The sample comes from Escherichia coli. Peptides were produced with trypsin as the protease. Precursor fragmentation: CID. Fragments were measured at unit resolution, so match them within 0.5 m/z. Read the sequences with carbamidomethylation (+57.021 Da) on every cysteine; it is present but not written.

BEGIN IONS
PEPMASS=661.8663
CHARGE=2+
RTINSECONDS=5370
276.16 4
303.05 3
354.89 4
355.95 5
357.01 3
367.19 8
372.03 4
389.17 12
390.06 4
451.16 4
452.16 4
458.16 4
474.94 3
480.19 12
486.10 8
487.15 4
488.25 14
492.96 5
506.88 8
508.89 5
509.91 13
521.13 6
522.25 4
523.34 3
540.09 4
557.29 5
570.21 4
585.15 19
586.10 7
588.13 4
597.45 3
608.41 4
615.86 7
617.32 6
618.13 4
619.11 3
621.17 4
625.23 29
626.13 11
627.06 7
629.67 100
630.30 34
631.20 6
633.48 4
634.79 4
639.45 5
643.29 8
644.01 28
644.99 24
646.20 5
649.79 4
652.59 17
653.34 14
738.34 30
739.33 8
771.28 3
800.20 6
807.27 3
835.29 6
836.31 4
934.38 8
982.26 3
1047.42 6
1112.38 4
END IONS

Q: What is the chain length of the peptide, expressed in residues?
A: Length: 11 residues.

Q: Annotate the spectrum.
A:
mz,ion
276.16,y2
389.17,y3
488.25,y4
625.23,y5
738.34,y6
372.03,b3
486.10,b4
585.15,b5
835.29,b7
934.38,b8
1047.42,b9
458.16,a4
652.59,prec-H2O++
390.06,y3 M+1
586.10,b5 M+1
626.13,y5 M+1
739.33,y6 M+1
836.31,b7 M+1

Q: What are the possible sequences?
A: [-17.0265]-QLM[+15.9949]NVLHVITR
Match confidence: 99%

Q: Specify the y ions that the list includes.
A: y2, y3, y4, y5 and y6.

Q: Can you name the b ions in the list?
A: b3, b4, b5, b7, b8 and b9.